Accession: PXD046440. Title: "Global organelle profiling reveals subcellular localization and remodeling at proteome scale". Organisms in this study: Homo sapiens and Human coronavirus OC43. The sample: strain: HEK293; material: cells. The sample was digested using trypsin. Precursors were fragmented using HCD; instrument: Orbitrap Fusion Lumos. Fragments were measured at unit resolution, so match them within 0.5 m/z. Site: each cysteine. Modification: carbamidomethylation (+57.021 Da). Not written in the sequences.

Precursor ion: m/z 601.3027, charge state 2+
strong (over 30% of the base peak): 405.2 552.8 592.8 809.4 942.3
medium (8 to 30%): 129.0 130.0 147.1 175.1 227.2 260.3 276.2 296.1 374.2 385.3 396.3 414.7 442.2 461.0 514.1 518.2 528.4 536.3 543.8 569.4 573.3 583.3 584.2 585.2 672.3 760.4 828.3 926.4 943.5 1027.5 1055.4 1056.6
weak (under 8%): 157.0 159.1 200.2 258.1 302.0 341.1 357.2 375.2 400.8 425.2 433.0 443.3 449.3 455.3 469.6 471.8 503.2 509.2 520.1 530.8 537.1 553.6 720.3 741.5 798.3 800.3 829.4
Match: RAVDCPENIK, 99%
Modified residues: only the fixed ones
Molecular formula: C49H84N16O17S
Mass error: -1.0 ppm
Explained intensity: 36%
Cleavages seen: 5 of 9
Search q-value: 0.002
Protein match: Serine/threonine-protein kinase Chk1 (CHEK1, O14757)
Taxon: Homo sapiens
Observed mass: 1200.591 Da
Fragment annotation: 129.0 is a1 or y1-H2O | 147.1 is y1 | 200.2 is a2 | 260.3 is y2 | 357.2 is y3-NH3 | 374.2 is y3 | 414.7 is b7^2+ | 425.2 is b4-NH3 | 442.2 is b4 | 443.3 is b4 13C | 503.2 is y4 | 528.4 is b9^2+ | 583.3 is y5-NH3 | 584.2 is b5-H2O | 585.2 is b5-NH3 | 760.4 is y6 | 800.3 is a7 | 828.3 is b7 | 829.4 is b7 13C | 942.3 is b8 | 943.5 is b8 13C | 1027.5 is y9-H2O or a9 | 1055.4 is b9 | 1056.6 is b9 13C